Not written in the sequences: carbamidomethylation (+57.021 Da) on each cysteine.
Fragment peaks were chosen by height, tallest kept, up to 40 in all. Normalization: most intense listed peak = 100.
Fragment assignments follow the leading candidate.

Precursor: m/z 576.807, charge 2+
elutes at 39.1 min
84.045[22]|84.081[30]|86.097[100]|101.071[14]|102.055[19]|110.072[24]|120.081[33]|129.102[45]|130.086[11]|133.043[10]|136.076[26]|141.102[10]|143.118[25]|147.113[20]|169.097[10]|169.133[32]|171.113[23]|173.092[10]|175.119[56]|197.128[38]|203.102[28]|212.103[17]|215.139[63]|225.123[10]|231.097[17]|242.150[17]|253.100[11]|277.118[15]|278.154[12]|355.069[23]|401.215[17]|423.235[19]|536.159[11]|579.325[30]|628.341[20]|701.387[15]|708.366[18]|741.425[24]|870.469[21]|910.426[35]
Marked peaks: y1 at 175.119 | y3 at 401.215 | y5 at 628.341 | y6 at 741.425 | y7 at 870.469 | b3 at 212.103 | E-H2O immonium at 84.045 | L/I immonium at 86.097 | E immonium at 102.055
First choice: GGPAEINLPER, high
Mods: none; Calculated mass: 1151.5935 Da; Share of listed intensity explained: 30%; Bond coverage: 6 of 10; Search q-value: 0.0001; Residues the ladder does not order: G1-P3, N7-L8, P9-E10

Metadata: Sample: Moorella thermoacetica ATCC 39073. Conditions of this sample: strain: ATCC 39073; material: spores; treatment: sporulation at 55 °C; medium: meat liver agar; extract: total spore protein extract. Enzyme used for proteolysis: trypsin. Mass spectrometer: Exactive Plus. Fragmentation method: HCD.